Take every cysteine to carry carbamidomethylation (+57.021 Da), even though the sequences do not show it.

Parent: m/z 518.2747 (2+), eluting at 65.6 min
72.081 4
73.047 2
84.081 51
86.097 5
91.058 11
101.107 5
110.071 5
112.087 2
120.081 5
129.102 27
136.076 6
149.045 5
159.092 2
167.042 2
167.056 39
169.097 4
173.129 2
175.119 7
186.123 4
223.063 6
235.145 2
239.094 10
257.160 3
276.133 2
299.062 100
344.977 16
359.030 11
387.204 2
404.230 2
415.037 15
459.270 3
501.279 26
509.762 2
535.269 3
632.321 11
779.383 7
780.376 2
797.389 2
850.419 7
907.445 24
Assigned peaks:
mz,ion
84.081,imm(K-NH3)
501.279,y5
907.445,y9
632.321,b6
850.419,y8
779.383,y7
175.119,y1
120.081,imm(F)
101.107,a1
169.097,b2-NH3
186.123,b2
535.269,b5
257.160,b3
387.204,b4-NH3
509.762,parent-NH3(2+)
112.087,imm(R-NH3)
276.133,internal GAF
404.230,b4
Best match: KGAFMPTAGR, 99%
PTMs: none | Molecular formula: C45H74N14O12S | Calculated monoisotopic mass: 1034.5331 Da | Precursor mass error: +1.7 ppm | Explained intensity: 37% | Bond coverage: 7 of 9 | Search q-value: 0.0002 | Organism: Caenorhabditis elegans | Measured neutral mass: 1034.535 Da

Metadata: Sample: Caenorhabditis elegans. Experimental condition: material: whole animals, neuronal proteins labelled by TurboID; genotype: pkc-1(nj3) loss of function; pan-neuronal TurboID; time: young adult; extract: streptavidin-enriched proteins, total peptides. Digestion was done with trypsin. MS2 spectra: HCD, acquired on Q Exactive HF.